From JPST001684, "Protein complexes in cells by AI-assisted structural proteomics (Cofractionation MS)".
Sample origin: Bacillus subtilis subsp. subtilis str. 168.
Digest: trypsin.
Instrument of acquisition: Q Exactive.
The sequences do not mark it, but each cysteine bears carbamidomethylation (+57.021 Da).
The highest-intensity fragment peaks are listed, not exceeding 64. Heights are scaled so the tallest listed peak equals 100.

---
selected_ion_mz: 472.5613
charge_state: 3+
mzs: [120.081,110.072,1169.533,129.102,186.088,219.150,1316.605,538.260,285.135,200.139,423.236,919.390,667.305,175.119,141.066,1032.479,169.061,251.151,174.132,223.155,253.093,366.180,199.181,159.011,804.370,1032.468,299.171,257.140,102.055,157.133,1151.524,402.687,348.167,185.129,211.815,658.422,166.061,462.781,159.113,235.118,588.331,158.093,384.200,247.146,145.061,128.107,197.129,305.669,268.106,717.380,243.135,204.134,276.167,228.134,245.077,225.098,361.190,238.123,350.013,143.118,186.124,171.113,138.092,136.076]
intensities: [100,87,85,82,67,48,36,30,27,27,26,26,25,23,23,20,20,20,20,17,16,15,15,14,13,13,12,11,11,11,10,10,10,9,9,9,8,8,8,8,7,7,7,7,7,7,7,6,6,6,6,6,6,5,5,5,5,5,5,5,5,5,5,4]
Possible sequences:
1. VFHLDHEDFTR - 99%
Elemental formula: C64H90N18O19 | Calculated mass: 1414.6630 Da | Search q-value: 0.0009 | Protein match: Uncharacterized protein YwfO (ywfO, P39651) | Protein positions: 115-125 | Order taken from the database: none
Peaks accounted for:
mz,ion
120.081,imm(F)
110.072,imm(H)
1169.533,y9
219.150,a2
1316.605,y10
538.260,y4
285.135,internal-FH
423.236,y3
919.390,y7
667.305,y5
175.119,y1
1032.479,y8
251.151,internal-HL
223.155,internal-HL-CO
253.093,internal-DH
366.180,b6-H2O^2
804.370,y6
257.140,internal-FH-CO
102.055,imm(E)
1151.524,y9-H2O
402.687,y6^2
158.093,y1-NH3
384.200,b3
247.146,b2
276.167,y2
245.077,internal-ED
225.098,internal-DH-CO